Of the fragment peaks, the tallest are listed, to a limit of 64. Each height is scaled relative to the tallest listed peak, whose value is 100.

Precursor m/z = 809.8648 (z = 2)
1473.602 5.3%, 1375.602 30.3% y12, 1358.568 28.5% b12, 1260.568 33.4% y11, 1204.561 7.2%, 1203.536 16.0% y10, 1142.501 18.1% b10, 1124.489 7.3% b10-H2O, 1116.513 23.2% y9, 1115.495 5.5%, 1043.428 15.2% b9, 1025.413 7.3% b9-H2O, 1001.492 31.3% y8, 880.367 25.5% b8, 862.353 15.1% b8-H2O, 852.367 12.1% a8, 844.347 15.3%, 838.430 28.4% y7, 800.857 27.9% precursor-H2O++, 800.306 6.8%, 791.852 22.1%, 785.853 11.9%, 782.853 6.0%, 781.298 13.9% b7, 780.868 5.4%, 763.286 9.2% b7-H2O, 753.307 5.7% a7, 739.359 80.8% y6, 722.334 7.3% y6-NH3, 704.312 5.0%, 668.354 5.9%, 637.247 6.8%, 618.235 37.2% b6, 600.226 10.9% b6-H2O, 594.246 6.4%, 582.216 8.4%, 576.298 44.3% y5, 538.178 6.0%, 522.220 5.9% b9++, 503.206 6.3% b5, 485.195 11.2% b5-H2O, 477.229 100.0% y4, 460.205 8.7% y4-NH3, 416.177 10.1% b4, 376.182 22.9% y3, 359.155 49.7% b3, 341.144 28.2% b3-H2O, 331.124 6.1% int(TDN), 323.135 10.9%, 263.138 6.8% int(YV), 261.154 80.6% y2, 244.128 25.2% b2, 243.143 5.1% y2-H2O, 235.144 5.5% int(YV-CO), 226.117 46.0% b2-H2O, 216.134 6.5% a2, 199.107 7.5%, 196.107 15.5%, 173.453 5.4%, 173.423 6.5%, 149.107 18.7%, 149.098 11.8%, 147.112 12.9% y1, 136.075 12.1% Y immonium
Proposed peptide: [Formyl]-SKDGSDYVYVTDNK (confidence 80%); or S[Formyl]KDGSDYVYVTDNK (confidence 5%)
Source protein: Glucan-binding YG repeat protein (ABID13_002364, A0ABV2FXG7)

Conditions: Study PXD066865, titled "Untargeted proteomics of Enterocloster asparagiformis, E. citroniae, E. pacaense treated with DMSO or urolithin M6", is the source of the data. Sample conditions: material: cell lysate; treatment: vehicle (DMSO); time: 4 h. Digestion: trypsin. Instrument for these spectra: Orbitrap Fusion.